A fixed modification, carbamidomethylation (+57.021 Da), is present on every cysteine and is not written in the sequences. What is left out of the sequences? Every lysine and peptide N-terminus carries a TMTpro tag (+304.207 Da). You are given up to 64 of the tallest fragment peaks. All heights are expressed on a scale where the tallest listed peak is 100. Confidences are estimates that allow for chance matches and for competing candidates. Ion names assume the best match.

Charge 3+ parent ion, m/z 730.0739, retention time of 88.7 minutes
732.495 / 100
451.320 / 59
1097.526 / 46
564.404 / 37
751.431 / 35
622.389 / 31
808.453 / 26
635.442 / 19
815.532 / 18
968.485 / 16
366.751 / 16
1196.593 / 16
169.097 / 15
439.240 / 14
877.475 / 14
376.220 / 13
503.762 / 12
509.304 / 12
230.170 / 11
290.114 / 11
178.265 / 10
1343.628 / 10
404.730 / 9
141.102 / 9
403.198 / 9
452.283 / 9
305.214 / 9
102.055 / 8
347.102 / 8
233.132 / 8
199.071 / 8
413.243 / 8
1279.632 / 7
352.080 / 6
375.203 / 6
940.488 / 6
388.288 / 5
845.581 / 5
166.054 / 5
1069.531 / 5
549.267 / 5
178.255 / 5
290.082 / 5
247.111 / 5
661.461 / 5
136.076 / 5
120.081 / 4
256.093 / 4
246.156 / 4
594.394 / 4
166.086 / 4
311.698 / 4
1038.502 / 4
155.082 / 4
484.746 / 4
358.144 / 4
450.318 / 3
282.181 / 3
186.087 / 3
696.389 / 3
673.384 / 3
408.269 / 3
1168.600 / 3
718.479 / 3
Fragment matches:
451.320: y1 +K
564.404: y2 +L
635.442: y3 +A
732.495: y4 +P
366.751: y4^2+
845.581: y5 +I
452.283: b1 +F
509.304: b2 +G
622.389: b3 +L
751.431: b4 +E
808.453: b5 +G
968.485: b6 +C
1097.526: b7 +E
1196.593: b8 +V
1343.628: b9 +M[Oxidation]
1279.632: b9-CH4SO
594.394: a3
940.488: a6
1069.531: a7
1168.600: a8
141.102: int PA-CO
169.097: int PA
247.111: int VM[Oxidation]
282.181: int IPA
290.082: int CE
347.102: int EGC
102.055: immonium E
120.081: immonium F
305.214: cleaved tag
Candidates:
#1 FGLEGCEVM[Oxidation]IPALK | 0.99
Mods: oxidation on M9 | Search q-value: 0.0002 | Protein match: 2-oxoglutarate dehydrogenase-like, mitochondrial (Ogdhl, E9Q7L0) | Position in protein: 284-297 | Organism: Mus musculus | Precursor neutral mass: 2187.200 Da

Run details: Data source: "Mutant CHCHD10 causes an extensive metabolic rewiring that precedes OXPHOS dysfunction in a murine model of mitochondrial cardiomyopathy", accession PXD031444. Biological source: Mus musculus. Experimental condition: material: heart. The peptides result from digestion with trypsin. Acquisition: HCD on Orbitrap Fusion Lumos.